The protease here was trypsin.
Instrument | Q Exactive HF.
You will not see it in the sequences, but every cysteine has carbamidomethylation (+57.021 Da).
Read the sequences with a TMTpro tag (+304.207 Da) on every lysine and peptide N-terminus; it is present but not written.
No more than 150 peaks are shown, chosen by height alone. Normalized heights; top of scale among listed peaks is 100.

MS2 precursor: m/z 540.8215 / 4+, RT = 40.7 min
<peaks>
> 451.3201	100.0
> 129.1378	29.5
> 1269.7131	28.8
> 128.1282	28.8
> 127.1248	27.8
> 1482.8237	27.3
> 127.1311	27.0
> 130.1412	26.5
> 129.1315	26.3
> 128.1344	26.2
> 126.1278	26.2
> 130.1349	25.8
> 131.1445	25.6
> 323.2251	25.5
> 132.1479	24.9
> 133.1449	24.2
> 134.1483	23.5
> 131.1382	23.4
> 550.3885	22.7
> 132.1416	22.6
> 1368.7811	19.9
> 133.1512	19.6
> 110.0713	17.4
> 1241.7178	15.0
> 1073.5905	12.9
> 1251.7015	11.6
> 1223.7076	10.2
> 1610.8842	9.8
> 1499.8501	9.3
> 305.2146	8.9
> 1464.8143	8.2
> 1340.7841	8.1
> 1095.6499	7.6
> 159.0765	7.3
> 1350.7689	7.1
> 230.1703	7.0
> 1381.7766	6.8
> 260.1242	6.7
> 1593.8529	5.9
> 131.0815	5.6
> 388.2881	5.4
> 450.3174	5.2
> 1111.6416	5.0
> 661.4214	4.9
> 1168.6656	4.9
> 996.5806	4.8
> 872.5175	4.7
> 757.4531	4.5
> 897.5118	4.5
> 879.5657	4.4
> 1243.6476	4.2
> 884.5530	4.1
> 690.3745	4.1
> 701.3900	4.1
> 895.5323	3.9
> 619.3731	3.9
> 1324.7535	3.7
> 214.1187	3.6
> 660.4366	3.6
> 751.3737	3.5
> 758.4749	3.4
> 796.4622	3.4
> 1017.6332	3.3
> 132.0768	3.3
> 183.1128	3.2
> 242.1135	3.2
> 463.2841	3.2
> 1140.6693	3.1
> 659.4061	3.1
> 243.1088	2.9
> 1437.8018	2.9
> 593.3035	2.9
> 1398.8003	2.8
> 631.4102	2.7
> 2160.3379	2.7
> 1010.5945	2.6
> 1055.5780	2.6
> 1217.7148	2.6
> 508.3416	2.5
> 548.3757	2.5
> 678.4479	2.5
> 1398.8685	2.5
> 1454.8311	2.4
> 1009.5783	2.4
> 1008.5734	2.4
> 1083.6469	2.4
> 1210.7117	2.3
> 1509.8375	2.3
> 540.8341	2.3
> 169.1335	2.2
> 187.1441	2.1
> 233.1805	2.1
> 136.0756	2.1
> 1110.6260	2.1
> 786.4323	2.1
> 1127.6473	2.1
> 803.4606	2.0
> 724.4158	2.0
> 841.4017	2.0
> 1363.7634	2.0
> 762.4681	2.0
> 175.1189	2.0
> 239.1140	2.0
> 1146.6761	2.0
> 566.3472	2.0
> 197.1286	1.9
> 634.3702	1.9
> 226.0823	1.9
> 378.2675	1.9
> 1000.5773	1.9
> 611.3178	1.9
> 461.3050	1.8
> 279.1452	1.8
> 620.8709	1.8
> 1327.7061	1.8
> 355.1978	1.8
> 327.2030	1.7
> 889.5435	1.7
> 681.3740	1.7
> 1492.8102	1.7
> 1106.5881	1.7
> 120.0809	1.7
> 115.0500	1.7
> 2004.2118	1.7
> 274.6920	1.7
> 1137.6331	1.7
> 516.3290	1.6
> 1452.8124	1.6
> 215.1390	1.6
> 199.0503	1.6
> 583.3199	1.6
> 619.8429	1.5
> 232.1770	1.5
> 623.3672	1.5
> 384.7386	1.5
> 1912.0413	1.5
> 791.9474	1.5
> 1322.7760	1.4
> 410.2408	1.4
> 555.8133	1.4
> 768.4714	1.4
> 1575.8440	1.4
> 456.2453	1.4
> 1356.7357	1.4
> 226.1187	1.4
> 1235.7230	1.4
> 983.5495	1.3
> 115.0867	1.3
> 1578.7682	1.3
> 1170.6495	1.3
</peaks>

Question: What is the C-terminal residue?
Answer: Lysine, written K.

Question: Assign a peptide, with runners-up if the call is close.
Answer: TGTITHGTPVVNQVK
P(correct): 99%
Not ruled out: none close

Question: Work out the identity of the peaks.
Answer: y1 (451.32), tag reporter (129.14), b10 (1269.71), tag reporter (128.13), tag reporter (127.12), b12 (1482.82), tag reporter (127.13), tag reporter (130.14), tag reporter (129.13), tag reporter (128.13), tag reporter (126.13), tag reporter (130.13), tag reporter (131.14), tag reporter (132.15), tag reporter (133.14), tag reporter (134.15), tag reporter (131.14), y2 (550.39), tag reporter (132.14), b11 (1368.78), tag reporter (133.15), immonium H (110.07), a10 (1241.72), b8 (1073.59), b10-18 (1251.70), b13 (1610.88), tag ion (305.21), b12-18 (1464.81), a11 (1340.78), int. GT (159.08), b11-18 (1350.77), b13-17 (1593.85), int. GT-28 (131.08), y3-17 (661.42), b6-18 (897.51), int. VN (214.12), y3-18 (660.44), b2 (463.28), b4-18 (659.41), int. NQ (243.11), b8-18 (1055.58), y3 (678.45), a12 (1454.83), int. PV-28 (169.13), int. TI-28 (187.14), int. TH (239.11), int. PV (197.13), a1 (378.27), int. GTPV (355.20), int. TI (215.14), int. PVVN (410.24), b9 (1170.65)

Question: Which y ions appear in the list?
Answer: y1, y2 and y3.